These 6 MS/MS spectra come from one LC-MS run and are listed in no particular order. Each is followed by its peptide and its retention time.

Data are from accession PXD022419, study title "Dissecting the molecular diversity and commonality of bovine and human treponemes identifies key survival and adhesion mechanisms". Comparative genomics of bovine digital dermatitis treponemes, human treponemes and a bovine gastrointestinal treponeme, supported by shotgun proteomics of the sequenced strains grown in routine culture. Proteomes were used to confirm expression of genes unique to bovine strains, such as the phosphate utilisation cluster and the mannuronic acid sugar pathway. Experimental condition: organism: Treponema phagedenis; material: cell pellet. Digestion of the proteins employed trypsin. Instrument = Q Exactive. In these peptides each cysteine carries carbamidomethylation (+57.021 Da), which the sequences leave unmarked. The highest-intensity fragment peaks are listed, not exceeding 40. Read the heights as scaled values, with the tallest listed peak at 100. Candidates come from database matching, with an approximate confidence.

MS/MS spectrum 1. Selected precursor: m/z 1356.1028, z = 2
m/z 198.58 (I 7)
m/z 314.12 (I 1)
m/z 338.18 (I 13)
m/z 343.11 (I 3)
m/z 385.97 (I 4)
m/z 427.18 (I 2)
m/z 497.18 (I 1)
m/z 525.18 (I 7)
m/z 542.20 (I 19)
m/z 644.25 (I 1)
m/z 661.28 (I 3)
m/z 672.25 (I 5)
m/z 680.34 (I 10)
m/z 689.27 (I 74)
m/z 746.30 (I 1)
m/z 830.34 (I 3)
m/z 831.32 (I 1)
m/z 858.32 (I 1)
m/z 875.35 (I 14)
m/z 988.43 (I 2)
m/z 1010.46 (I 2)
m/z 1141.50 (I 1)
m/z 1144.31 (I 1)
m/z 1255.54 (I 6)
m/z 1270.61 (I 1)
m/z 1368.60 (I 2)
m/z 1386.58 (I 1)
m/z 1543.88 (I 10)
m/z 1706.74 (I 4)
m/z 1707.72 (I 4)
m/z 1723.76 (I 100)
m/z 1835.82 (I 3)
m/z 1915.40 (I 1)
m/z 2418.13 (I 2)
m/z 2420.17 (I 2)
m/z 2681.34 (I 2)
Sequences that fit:
1. [Gln->pyro-Glu]-QAMNNFWIPEEINMNTDVQDYR	0.99
Peak annotations:
m/z 198.58 (I 7) (none)
m/z 314.12 (I 1) (b(3))
m/z 338.18 (I 13) (y(2))
m/z 343.11 (I 3) (none)
m/z 385.97 (I 4) (none)
m/z 427.18 (I 2) (none)
m/z 497.18 (I 1) (none)
m/z 525.18 (I 7) (b(5)-NH3)
m/z 542.20 (I 19) (b(5))
m/z 644.25 (I 1) (none)
m/z 661.28 (I 3) (a(6))
m/z 672.25 (I 5) (b(6)-NH3)
m/z 680.34 (I 10) (y(5))
m/z 689.27 (I 74) (b(6))
m/z 746.30 (I 1) (none)
m/z 830.34 (I 3) (none)
m/z 831.32 (I 1) (none)
m/z 858.32 (I 1) (b(7)-NH3)
m/z 875.35 (I 14) (b(7))
m/z 988.43 (I 2) (b(8))
m/z 1010.46 (I 2) (y(8))
m/z 1141.50 (I 1) (y(9))
m/z 1144.31 (I 1) (none)
m/z 1255.54 (I 6) (y(10))
m/z 1270.61 (I 1) (none)
m/z 1368.60 (I 2) (none)
m/z 1386.58 (I 1) (none)
m/z 1543.88 (I 10) (none)
m/z 1706.74 (I 4) (y(14)-NH3)
m/z 1707.72 (I 4) (none)
m/z 1723.76 (I 100) (y(14))
m/z 1835.82 (I 3) (none)
m/z 1915.40 (I 1) (none)
m/z 2418.13 (I 2) (none)
m/z 2420.17 (I 2) (none)
m/z 2681.34 (I 2) (none)
tR = 85.9 min

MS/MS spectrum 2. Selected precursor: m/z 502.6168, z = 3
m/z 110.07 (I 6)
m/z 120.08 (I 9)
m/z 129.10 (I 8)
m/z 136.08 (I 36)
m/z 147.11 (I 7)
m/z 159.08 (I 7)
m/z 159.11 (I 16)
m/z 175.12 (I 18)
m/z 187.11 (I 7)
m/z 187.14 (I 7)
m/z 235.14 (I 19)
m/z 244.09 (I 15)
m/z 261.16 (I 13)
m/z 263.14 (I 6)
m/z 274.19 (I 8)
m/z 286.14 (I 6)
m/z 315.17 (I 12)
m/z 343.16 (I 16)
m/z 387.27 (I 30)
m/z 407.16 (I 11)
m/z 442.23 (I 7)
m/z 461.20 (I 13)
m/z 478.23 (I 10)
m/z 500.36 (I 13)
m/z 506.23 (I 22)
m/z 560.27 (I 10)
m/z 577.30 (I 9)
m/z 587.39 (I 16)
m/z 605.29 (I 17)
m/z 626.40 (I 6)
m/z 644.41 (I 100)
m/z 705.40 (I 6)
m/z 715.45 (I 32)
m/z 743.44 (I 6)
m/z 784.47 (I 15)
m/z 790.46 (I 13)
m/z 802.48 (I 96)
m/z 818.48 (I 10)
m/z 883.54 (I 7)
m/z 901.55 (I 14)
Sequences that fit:
1. VYGGEVVSAGSILVR	0.99
Peak annotations:
m/z 110.07 (I 6) (none)
m/z 120.08 (I 9) (none)
m/z 129.10 (I 8) (none)
m/z 136.08 (I 36) (immonium Y)
m/z 147.11 (I 7) (none)
m/z 159.08 (I 7) (internal SA)
m/z 159.11 (I 16) (internal VS-CO)
m/z 175.12 (I 18) (y(1))
m/z 187.11 (I 7) (internal VS)
m/z 187.14 (I 7) (none)
m/z 235.14 (I 19) (a(2))
m/z 244.09 (I 15) (internal GGE)
m/z 261.16 (I 13) (none)
m/z 263.14 (I 6) (b(2))
m/z 274.19 (I 8) (y(2))
m/z 286.14 (I 6) (internal GEV)
m/z 315.17 (I 12) (internal VSAG)
m/z 343.16 (I 16) (internal GGEV)
m/z 387.27 (I 30) (y(3))
m/z 407.16 (I 11) (internal YGGE)
m/z 442.23 (I 7) (none)
m/z 461.20 (I 13) (none)
m/z 478.23 (I 10) (a(5))
m/z 500.36 (I 13) (y(4))
m/z 506.23 (I 22) (b(5))
m/z 560.27 (I 10) (none)
m/z 577.30 (I 9) (a(6))
m/z 587.39 (I 16) (y(5))
m/z 605.29 (I 17) (b(6))
m/z 626.40 (I 6) (y(6)-H2O)
m/z 644.41 (I 100) (y(6))
m/z 705.40 (I 6) (none)
m/z 715.45 (I 32) (y(7))
m/z 743.44 (I 6) (none)
m/z 784.47 (I 15) (y(8)-H2O)
m/z 790.46 (I 13) (none)
m/z 802.48 (I 96) (y(8))
m/z 818.48 (I 10) (none)
m/z 883.54 (I 7) (y(9)-H2O)
m/z 901.55 (I 14) (y(9))
tR = 54.6 min

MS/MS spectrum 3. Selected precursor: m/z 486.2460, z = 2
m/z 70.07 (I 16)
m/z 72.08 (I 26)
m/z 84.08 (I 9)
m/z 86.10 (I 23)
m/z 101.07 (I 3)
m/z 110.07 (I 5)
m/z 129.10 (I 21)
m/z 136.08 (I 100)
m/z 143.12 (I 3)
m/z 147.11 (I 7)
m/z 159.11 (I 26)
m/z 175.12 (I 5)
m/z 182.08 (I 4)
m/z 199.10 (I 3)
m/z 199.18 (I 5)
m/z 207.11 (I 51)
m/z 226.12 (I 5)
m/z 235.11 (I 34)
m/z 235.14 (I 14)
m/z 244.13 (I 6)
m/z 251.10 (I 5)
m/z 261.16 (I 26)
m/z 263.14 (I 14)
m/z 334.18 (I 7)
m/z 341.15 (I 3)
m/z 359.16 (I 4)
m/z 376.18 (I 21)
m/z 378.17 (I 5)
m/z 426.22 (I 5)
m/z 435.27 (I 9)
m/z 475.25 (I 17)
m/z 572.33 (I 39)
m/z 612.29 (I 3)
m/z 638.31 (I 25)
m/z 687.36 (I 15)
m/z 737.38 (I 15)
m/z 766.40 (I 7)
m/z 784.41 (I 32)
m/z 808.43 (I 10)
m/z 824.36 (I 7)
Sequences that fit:
1. YAVYVDNK	0.99
Peak annotations:
m/z 70.07 (I 16) (none)
m/z 72.08 (I 26) (immonium V)
m/z 84.08 (I 9) (immonium K-NH3)
m/z 86.10 (I 23) (none)
m/z 101.07 (I 3) (none)
m/z 110.07 (I 5) (none)
m/z 129.10 (I 21) (y(1)-H2O)
m/z 136.08 (I 100) (immonium Y)
m/z 143.12 (I 3) (none)
m/z 147.11 (I 7) (y(1))
m/z 159.11 (I 26) (none)
m/z 175.12 (I 5) (none)
m/z 182.08 (I 4) (none)
m/z 199.10 (I 3) (none)
m/z 199.18 (I 5) (none)
m/z 207.11 (I 51) (a(2))
m/z 226.12 (I 5) (none)
m/z 235.11 (I 34) (b(2))
m/z 235.14 (I 14) (internal VY-CO)
m/z 244.13 (I 6) (y(2)-NH3)
m/z 251.10 (I 5) (none)
m/z 261.16 (I 26) (y(2))
m/z 263.14 (I 14) (internal VY)
m/z 334.18 (I 7) (b(3))
m/z 341.15 (I 3) (none)
m/z 359.16 (I 4) (y(3)-NH3)
m/z 376.18 (I 21) (y(3))
m/z 378.17 (I 5) (internal YVD)
m/z 426.22 (I 5) (none)
m/z 435.27 (I 9) (none)
m/z 475.25 (I 17) (y(4))
m/z 572.33 (I 39) (none)
m/z 612.29 (I 3) (none)
m/z 638.31 (I 25) (y(5))
m/z 687.36 (I 15) (none)
m/z 737.38 (I 15) (y(6))
m/z 766.40 (I 7) (none)
m/z 784.41 (I 32) (none)
m/z 808.43 (I 10) (y(7))
m/z 824.36 (I 7) (none)
tR = 30.3 min

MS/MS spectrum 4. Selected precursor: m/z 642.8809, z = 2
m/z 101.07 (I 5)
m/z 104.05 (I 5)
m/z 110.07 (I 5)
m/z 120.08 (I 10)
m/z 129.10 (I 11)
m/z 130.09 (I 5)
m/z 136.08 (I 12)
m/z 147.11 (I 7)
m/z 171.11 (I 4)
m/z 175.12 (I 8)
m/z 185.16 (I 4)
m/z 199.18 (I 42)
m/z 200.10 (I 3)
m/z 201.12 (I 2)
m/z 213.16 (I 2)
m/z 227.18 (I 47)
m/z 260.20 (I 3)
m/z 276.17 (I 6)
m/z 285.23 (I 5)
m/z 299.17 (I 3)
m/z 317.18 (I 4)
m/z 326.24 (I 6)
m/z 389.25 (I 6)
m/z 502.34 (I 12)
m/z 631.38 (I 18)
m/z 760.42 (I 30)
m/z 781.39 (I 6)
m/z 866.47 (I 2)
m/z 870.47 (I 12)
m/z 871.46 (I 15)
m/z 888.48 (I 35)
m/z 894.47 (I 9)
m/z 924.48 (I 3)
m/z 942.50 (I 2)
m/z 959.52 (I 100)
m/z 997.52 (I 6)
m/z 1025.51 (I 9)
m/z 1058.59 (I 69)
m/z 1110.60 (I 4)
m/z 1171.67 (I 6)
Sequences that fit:
1. LLVAQEELLTR	0.99
Peak annotations:
m/z 101.07 (I 5) (immonium Q)
m/z 104.05 (I 5) (none)
m/z 110.07 (I 5) (none)
m/z 120.08 (I 10) (none)
m/z 129.10 (I 11) (none)
m/z 130.09 (I 5) (none)
m/z 136.08 (I 12) (none)
m/z 147.11 (I 7) (none)
m/z 171.11 (I 4) (internal VA)
m/z 175.12 (I 8) (y(1))
m/z 185.16 (I 4) (internal LV-CO)
m/z 199.18 (I 42) (a(2))
m/z 200.10 (I 3) (internal AQ)
m/z 201.12 (I 2) (none)
m/z 213.16 (I 2) (internal LV)
m/z 227.18 (I 47) (b(2))
m/z 260.20 (I 3) (none)
m/z 276.17 (I 6) (y(2))
m/z 285.23 (I 5) (none)
m/z 299.17 (I 3) (internal VAQ)
m/z 317.18 (I 4) (none)
m/z 326.24 (I 6) (b(3))
m/z 389.25 (I 6) (y(3))
m/z 502.34 (I 12) (y(4))
m/z 631.38 (I 18) (y(5))
m/z 760.42 (I 30) (y(6))
m/z 781.39 (I 6) (none)
m/z 866.47 (I 2) (none)
m/z 870.47 (I 12) (y(7)-H2O)
m/z 871.46 (I 15) (y(7)-NH3)
m/z 888.48 (I 35) (y(7))
m/z 894.47 (I 9) (none)
m/z 924.48 (I 3) (none)
m/z 942.50 (I 2) (y(8)-NH3)
m/z 959.52 (I 100) (y(8))
m/z 997.52 (I 6) (none)
m/z 1025.51 (I 9) (none)
m/z 1058.59 (I 69) (y(9))
m/z 1110.60 (I 4) (none)
m/z 1171.67 (I 6) (y(10))
tR = 52.6 min

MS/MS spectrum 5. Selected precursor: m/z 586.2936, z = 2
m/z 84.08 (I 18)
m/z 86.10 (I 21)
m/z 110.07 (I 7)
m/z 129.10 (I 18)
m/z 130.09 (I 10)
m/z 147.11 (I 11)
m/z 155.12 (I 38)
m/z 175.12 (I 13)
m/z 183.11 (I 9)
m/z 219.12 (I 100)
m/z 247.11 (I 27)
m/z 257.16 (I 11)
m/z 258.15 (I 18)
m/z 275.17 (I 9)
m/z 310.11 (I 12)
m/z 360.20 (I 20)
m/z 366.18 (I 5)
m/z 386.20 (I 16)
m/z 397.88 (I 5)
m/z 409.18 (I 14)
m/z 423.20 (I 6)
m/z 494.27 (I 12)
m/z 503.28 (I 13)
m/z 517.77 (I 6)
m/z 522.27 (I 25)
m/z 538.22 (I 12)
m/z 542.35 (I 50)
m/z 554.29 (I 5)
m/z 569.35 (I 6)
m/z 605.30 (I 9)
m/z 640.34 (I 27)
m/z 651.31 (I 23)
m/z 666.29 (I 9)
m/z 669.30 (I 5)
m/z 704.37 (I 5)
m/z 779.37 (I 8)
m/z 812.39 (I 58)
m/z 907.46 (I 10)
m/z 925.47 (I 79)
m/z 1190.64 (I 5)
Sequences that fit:
1. M[Oxidation]VLGDHVEQK	0.99
Peak annotations:
m/z 84.08 (I 18) (immonium K-NH3)
m/z 86.10 (I 21) (immonium L/I)
m/z 110.07 (I 7) (immonium H)
m/z 129.10 (I 18) (y(1)-H2O)
m/z 130.09 (I 10) (y(1)-NH3)
m/z 147.11 (I 11) (y(1))
m/z 155.12 (I 38) (none)
m/z 175.12 (I 13) (none)
m/z 183.11 (I 9) (b(2)-CH4SO)
m/z 219.12 (I 100) (a(2))
m/z 247.11 (I 27) (b(2))
m/z 257.16 (I 11) (y(2)-H2O)
m/z 258.15 (I 18) (y(2)-NH3)
m/z 275.17 (I 9) (y(2))
m/z 310.11 (I 12) (internal GDH)
m/z 360.20 (I 20) (b(3))
m/z 366.18 (I 5) (internal HVE)
m/z 386.20 (I 16) (y(3)-H2O)
m/z 397.88 (I 5) (none)
m/z 409.18 (I 14) (internal GDHV)
m/z 423.20 (I 6) (internal LGDH)
m/z 494.27 (I 12) (none)
m/z 503.28 (I 13) (y(4))
m/z 517.77 (I 6) (none)
m/z 522.27 (I 25) (none)
m/z 538.22 (I 12) (none)
m/z 542.35 (I 50) (none)
m/z 554.29 (I 5) (precursor-CH4SO++)
m/z 569.35 (I 6) (none)
m/z 605.30 (I 9) (b(6)-CH4SO)
m/z 640.34 (I 27) (y(5))
m/z 651.31 (I 23) (none)
m/z 666.29 (I 9) (none)
m/z 669.30 (I 5) (b(6))
m/z 704.37 (I 5) (none)
m/z 779.37 (I 8) (none)
m/z 812.39 (I 58) (y(7))
m/z 907.46 (I 10) (y(8)-H2O)
m/z 925.47 (I 79) (y(8))
m/z 1190.64 (I 5) (none)
tR = 20.7 min

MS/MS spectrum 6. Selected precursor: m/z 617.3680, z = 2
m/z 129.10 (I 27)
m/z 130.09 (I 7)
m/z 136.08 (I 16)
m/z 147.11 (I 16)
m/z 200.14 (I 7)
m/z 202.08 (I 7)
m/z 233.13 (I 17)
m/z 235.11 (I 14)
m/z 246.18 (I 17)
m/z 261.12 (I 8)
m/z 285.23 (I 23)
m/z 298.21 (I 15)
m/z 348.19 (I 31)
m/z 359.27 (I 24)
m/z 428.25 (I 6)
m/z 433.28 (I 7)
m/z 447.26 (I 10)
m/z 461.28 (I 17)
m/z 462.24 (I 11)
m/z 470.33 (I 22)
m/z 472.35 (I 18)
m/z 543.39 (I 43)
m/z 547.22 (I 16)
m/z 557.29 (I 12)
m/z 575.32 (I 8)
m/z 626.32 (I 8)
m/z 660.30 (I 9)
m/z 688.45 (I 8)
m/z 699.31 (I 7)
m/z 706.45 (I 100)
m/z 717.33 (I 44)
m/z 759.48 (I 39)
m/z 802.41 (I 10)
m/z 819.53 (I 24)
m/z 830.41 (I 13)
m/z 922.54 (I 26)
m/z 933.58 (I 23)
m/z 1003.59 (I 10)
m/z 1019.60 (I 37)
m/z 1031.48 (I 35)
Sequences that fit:
1. LTPYAAFPLLK	0.99
Peak annotations:
m/z 129.10 (I 27) (y(1)-H2O)
m/z 130.09 (I 7) (y(1)-NH3)
m/z 136.08 (I 16) (immonium Y)
m/z 147.11 (I 16) (y(1))
m/z 200.14 (I 7) (none)
m/z 202.08 (I 7) (none)
m/z 233.13 (I 17) (none)
m/z 235.11 (I 14) (none)
m/z 246.18 (I 17) (none)
m/z 261.12 (I 8) (none)
m/z 285.23 (I 23) (none)
m/z 298.21 (I 15) (none)
m/z 348.19 (I 31) (none)
m/z 359.27 (I 24) (none)
m/z 428.25 (I 6) (none)
m/z 433.28 (I 7) (none)
m/z 447.26 (I 10) (none)
m/z 461.28 (I 17) (none)
m/z 462.24 (I 11) (none)
m/z 470.33 (I 22) (y(4))
m/z 472.35 (I 18) (none)
m/z 543.39 (I 43) (none)
m/z 547.22 (I 16) (none)
m/z 557.29 (I 12) (none)
m/z 575.32 (I 8) (none)
m/z 626.32 (I 8) (none)
m/z 660.30 (I 9) (none)
m/z 688.45 (I 8) (y(6))
m/z 699.31 (I 7) (none)
m/z 706.45 (I 100) (none)
m/z 717.33 (I 44) (none)
m/z 759.48 (I 39) (y(7))
m/z 802.41 (I 10) (none)
m/z 819.53 (I 24) (none)
m/z 830.41 (I 13) (none)
m/z 922.54 (I 26) (y(8))
m/z 933.58 (I 23) (none)
m/z 1003.59 (I 10) (none)
m/z 1019.60 (I 37) (y(9))
m/z 1031.48 (I 35) (none)
Looks chimeric with: GIKEECLSNIYAILVK, 3+, precursor 617.34. Ions: y(2) 246.18, y(3) 359.27, b(4) 428.25, y(4) 472.35, y(5) 543.39, b(5) 557.29, y(6) 706.45, b(6) 717.33, y(7) 819.53, b(7) 830.41, y(8) 933.58, b(9) 1031.48
tR = 65.0 min